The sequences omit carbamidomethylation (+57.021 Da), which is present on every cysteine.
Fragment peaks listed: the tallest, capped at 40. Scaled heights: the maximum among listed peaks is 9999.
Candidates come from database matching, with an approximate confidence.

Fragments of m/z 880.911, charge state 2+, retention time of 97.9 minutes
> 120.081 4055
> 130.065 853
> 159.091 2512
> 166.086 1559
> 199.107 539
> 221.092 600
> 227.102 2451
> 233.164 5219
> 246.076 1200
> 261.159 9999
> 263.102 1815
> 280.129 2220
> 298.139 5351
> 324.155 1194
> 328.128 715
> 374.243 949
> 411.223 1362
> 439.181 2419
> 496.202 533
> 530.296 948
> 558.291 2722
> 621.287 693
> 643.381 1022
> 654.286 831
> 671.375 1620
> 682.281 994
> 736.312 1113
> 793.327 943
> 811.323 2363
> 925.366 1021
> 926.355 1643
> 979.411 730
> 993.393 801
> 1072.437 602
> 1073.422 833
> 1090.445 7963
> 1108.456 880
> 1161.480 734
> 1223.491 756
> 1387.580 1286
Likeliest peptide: LFIPEAPPEDGWENF, 99%
Mods: none
Chemical formula: C84H113N17O25
Monoisotopic mass: 1759.8094 Da
Explained intensity: 77%
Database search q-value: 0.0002
Source protein: ATP-dependent 6-phosphofructokinase, liver type (PFKL, P17858)
Measured neutral mass: 1759.807 Da
Fragment ions:
> 120.081 4055 "imm(F)"
> 130.065 853 "n/a"
> 159.091 2512 "imm(W)"
> 166.086 1559 "y1"
> 199.107 539 "internal PE-CO"
> 221.092 600 "n/a"
> 227.102 2451 "internal PE"
> 233.164 5219 "a2"
> 246.076 1200 "n/a"
> 261.159 9999 "b2"
> 263.102 1815 "y2-NH3"
> 280.129 2220 "y2"
> 298.139 5351 "internal PEA"
> 324.155 1194 "internal PPE"
> 328.128 715 "n/a"
> 374.243 949 "b3"
> 411.223 1362 "internal IPEA"
> 439.181 2419 "internal PPED"
> 496.202 533 "internal PPEDG"
> 530.296 948 "n/a"
> 558.291 2722 "n/a"
> 621.287 693 "internal PEAPPE"
> 643.381 1022 "a6"
> 654.286 831 "n/a"
> 671.375 1620 "b6"
> 682.281 994 "internal PPEDGW"
> 736.312 1113 "n/a"
> 793.327 943 "n/a"
> 811.323 2363 "n/a"
> 925.366 1021 "n/a"
> 926.355 1643 "n/a"
> 979.411 730 "n/a"
> 993.393 801 "y8"
> 1072.437 602 "y9-H2O"
> 1073.422 833 "y9-NH3"
> 1090.445 7963 "y9"
> 1108.456 880 "n/a"
> 1161.480 734 "y10"
> 1223.491 756 "n/a"
> 1387.580 1286 "y12"

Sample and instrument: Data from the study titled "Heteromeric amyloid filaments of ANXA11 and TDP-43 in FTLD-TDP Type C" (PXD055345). The sample comes from Homo sapiens. The sample: material: prefrontal cortex, sarkosyl-insoluble filament extract; clinical group: FTLD-TDP type C; extract: sarkosyl-insoluble, chymotrypsin digest; fraction: 4. Cleavage enzyme: chymotrypsin. Acquired on Q Exactive Plus with HCD.